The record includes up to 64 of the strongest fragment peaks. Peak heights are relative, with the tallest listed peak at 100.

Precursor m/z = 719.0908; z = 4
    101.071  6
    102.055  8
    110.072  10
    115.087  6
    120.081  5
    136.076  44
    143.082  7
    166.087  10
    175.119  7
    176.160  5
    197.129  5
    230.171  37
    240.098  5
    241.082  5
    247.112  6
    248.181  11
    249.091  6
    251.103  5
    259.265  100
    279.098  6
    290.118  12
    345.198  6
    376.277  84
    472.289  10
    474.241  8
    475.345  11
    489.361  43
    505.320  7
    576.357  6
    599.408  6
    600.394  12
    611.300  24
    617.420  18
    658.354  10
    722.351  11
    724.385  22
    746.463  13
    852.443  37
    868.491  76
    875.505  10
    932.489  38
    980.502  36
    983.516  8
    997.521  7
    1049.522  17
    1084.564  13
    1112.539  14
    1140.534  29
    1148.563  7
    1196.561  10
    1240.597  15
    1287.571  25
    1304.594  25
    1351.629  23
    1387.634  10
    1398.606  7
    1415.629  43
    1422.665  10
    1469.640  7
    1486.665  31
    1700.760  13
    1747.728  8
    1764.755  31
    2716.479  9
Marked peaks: y1 = 376.277 | y2 = 489.361 | y3 = 617.420 | y4 = 746.463 | y5 = 875.505 | b1 = 345.198 | b2 = 474.241 | b3 = 611.300 | b4 = 724.385 | b5 = 852.443 | b6 = 980.502 | b7 = 1140.534 | b8 = 1287.571 | b9 = 1415.629 | b10 = 1486.665 | b12 = 1764.755 | y3-H2O = 599.408 | y3-NH3 = 600.394 | b9-CH4SO = 1351.629 | b9-NH3 = 1398.606 | b10-CH4SO = 1422.665 | b10-NH3 = 1469.640 | b12-CH4SO = 1700.760 | b12-NH3 = 1747.728 | a7 = 1112.539 | a9 = 1387.634 | int(YD-CO) = 251.103 | int(YD) = 279.098 | immonium Q = 101.071 | immonium E = 102.055 | immonium H = 110.072 | immonium Y = 136.076 | tag ion = 230.171
Leading candidate: [TMT6plex]-DEHLQQC[Carbamidomethyl]M[Oxidation]QAYDYAEEQLK[TMT6plex] [0.99]
Modifications: a TMT 6/10/11-plex tag on the N-terminus, carbamidomethylation on C7, oxidation on M8 and a TMT 6/10/11-plex tag on K19
Elemental formula: C117[13C]8H191N29[15N]2O42S2
Mass error: -2.5 ppm
Matched intensity: 59%
Bonds covered: 16 of 18
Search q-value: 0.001
Stretches of unproven order: Y11-D12, Y13-A14

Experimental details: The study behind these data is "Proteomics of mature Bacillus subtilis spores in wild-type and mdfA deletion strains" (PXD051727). This sample is of Bacillus subtilis PY79 origin. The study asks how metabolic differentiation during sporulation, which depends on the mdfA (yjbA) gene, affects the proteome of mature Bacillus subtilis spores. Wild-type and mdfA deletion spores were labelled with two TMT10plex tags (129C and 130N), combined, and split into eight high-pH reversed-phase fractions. The sample: strain: PY79; material: mature spores; extract: high pH reversed-phase peptide fraction; fraction: 1. Cleaved with trypsin. Data acquired on Orbitrap Fusion.